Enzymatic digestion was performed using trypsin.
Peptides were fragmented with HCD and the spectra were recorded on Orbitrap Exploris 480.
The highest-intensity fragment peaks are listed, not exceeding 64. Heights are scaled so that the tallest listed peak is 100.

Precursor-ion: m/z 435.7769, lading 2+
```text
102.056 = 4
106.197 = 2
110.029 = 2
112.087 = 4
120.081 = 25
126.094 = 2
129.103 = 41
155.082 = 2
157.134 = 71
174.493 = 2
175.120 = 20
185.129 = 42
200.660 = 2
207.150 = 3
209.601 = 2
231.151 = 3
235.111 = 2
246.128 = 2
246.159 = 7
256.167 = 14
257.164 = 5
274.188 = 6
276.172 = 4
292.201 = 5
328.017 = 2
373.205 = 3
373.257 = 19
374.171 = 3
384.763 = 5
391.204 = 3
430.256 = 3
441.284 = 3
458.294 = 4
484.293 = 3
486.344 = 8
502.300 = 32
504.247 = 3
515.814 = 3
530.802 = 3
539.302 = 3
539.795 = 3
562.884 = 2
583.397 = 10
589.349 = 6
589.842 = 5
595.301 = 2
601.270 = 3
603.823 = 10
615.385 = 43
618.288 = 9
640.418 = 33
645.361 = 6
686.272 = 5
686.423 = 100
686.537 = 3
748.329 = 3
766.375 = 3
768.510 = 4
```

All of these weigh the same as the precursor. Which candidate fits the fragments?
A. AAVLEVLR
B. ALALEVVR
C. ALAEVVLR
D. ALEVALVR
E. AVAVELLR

B

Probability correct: 0.99
Interpreted peaks:
| m/z | ion |
|---|---|
| 102.056 | imm(E) |
| 112.087 | imm(R-NH3) |
| 157.134 | a2 |
| 175.120 | y1 |
| 185.129 | b2 |
| 256.167 | b3 |
| 257.164 | y2-NH3 |
| 274.188 | y2 |
| 373.257 | y3 |
| 484.293 | y4-H2O |
| 502.300 | y4 |
| 615.385 | y5 |
| 686.423 | y6 |
Probable co-eluting peptide: KFDFKGPIVVR, charge 3, m/z 435.93; its peaks: b2 276.172, y4 486.344, y5 583.397, y6 640.418, y7 768.510